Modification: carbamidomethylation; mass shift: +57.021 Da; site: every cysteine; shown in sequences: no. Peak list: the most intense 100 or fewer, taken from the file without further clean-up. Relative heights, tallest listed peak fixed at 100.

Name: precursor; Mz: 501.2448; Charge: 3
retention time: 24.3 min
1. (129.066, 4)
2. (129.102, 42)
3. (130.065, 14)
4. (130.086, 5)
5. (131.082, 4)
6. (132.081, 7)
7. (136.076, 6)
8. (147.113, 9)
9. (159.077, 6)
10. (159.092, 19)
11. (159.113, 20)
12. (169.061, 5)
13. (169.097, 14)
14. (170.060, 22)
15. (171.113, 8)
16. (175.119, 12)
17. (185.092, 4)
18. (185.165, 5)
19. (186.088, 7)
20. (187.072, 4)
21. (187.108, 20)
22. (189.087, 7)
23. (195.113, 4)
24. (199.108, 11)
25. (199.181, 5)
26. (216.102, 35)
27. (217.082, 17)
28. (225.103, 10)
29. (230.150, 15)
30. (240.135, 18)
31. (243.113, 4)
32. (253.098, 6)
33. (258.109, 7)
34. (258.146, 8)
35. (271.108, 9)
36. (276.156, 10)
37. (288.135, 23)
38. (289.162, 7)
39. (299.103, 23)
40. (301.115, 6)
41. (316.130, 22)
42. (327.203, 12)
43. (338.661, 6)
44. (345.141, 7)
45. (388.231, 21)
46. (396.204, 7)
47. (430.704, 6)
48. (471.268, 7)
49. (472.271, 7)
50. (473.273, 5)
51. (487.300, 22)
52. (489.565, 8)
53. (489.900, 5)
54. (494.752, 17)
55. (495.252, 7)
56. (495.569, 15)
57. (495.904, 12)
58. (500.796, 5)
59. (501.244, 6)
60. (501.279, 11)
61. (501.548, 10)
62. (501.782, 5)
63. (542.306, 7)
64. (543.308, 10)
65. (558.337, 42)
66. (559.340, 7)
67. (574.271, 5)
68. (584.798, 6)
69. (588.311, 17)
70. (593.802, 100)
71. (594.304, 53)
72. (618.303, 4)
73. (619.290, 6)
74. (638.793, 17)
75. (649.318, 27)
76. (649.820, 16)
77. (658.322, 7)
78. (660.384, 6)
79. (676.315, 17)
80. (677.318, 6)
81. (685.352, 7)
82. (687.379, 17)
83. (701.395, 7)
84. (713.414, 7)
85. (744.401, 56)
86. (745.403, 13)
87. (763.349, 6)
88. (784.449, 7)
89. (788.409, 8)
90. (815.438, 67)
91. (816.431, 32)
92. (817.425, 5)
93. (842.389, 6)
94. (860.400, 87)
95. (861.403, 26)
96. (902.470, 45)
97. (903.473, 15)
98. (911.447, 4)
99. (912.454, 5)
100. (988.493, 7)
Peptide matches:
* WEPTKPSPSSEEK	almost certain
Modified residues: none
Precursor mass error: +2.0 ppm
Intensity explained: 40%
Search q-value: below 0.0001
From protein: DnaJ homolog subfamily B member 2 isoform X3 (Dnajb2, A0A9J7FAE4)
Residues: 306-318
Measured neutral mass: 1500.713 Da
Residues whose order the peaks leave open: P3-T4, P8-E11
Fragment ions: y11(2+) at 593.802, y8 at 860.400, y11(2+)+i at 594.304, y1-H2O at 129.102, y12-H2O(2+) at 649.318, y8+i at 861.403, a2 at 288.135, b2 at 316.130, immonium W at 159.092, y9(2+) at 494.752, y6 at 676.315, y12-H2O(2+)+i at 649.820, precursor-NH3(3+) at 495.569, internal PTK at 327.203, precursor-NH3(3+)+i at 495.904, y2 at 276.156, y1 at 147.113, y2-H2O at 258.146, y9(2+)+i at 495.252, y12(2+) at 658.322, y9 at 988.493, y11(3+) at 396.204, precursor(3+) at 501.244, y11-H2O(2+) at 584.798, y7 at 763.349, y6(2+) at 338.661, y8-H2O at 842.389, y6+i at 677.318, y8(2+) at 430.704, y1-NH3 at 130.086
Another precursor seems to contribute: VSAGEAVVNR (2+, m/z 501.27): y1 at 175.119, b2 at 187.108, y2 at 289.162, y3 at 388.231, y4 at 487.300, y5 at 558.337, y6 at 687.379, y7 at 744.401, y8 at 815.438, y9 at 902.470

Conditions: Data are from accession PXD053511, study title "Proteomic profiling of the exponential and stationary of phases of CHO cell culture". The sample was taken from Cricetulus griseus. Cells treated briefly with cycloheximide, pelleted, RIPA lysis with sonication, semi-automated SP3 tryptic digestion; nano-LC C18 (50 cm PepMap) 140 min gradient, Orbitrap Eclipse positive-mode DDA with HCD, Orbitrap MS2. Sample details: strain: CHO-K1GS (non-antibody producing); material: cell pellet; medium: CD FortiCHO with 4 mM L-glutamine; treatment: cycloheximide before harvest; dose: 100 µg/ml for 5 min; time: 96 h (exponential phase). Protease: trypsin. The peptide ions were fragmented by HCD; the mass spectrometer was Orbitrap Eclipse.